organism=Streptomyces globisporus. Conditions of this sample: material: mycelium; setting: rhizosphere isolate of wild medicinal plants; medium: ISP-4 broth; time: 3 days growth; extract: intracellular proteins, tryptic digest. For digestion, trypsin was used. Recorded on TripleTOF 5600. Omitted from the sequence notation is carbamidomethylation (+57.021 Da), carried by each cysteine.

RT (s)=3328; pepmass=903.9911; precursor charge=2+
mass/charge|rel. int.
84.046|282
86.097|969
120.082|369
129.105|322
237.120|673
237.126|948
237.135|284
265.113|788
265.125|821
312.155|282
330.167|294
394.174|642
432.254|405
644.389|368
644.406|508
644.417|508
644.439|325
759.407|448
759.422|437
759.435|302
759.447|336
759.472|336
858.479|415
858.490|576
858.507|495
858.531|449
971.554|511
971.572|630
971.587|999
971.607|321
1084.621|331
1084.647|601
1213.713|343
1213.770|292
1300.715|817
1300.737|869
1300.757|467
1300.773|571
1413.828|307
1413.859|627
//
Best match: TYELSELLVDVLGVTR, probability 99%
Calculated mass: 1805.9775 Da; Precursor mass error: -5.4 ppm; Bond coverage: 9 of 15; Order taken from the database: T1-Y2, E6-L7, V11-L12, G13-R16
What each peak is:
| m/z | ion |
|---|---|
| 432.254 | y4 |
| 644.406 | y6 |
| 759.435 | y7 |
| 858.507 | y8 |
| 971.587 | y9 |
| 1213.713 | y11 |
| 1300.757 | y12 |
| 1413.828 | y13 |
| 265.113 | b2 |
| 237.126 | a2 |
| 312.155 | internal ELS-H2O |
| 330.167 | internal ELS |
| 86.097 | Imm-L/I |